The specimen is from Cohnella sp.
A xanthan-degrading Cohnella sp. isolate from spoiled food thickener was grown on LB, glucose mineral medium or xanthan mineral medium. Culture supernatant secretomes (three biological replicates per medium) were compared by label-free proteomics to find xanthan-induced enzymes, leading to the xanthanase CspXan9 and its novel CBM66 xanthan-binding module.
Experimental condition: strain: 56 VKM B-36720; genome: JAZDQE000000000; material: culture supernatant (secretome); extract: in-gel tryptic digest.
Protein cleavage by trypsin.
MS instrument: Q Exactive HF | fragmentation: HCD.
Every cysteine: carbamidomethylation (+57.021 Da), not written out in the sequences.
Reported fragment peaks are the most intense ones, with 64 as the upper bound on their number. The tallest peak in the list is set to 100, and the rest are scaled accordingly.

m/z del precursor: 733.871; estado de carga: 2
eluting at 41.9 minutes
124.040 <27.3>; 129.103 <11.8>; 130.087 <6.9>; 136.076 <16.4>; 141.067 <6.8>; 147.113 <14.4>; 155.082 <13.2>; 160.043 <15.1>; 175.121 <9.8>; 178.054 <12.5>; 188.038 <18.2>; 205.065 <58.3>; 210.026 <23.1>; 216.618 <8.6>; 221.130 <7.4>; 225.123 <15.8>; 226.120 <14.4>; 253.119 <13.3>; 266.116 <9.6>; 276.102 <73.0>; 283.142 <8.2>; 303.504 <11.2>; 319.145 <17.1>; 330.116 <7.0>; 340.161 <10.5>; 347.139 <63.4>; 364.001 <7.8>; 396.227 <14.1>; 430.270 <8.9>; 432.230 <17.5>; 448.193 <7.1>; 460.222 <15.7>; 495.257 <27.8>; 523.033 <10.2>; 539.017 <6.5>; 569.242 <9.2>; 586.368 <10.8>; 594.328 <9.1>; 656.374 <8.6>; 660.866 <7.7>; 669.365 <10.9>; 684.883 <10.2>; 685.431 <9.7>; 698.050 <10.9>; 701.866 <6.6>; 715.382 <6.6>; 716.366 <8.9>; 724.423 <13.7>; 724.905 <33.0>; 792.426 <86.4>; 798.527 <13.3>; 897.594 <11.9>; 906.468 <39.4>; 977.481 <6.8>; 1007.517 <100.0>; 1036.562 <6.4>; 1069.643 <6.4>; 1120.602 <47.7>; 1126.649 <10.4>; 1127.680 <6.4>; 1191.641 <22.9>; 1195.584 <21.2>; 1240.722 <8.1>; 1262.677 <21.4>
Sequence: GM[+15.9949]AAITNPTVNSFK (secure)
Chemical formula: C63H103N17O21S
Monoisotopic mass: 1465.7235 Da
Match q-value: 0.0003
Observed mass: 1465.727 Da
Residues the ladder does not order: G1-M2, P8-T9, N11-F13
Interpreted peaks:
129.103	y1-H2O
130.087	y1-NH3
141.067	b2-CH4SO
147.113	y1
205.065	b2
276.102	b3
283.142	b4-CH4SO
319.145	a4
347.139	b4
396.227	b5-CH4SO
432.230	a5
460.222	b5
495.257	y4
594.328	y5
701.866	parent-CH4SO(2+)
792.426	y7
906.468	y8
1007.517	y9
1120.602	y10
1191.641	y11
1262.677	y12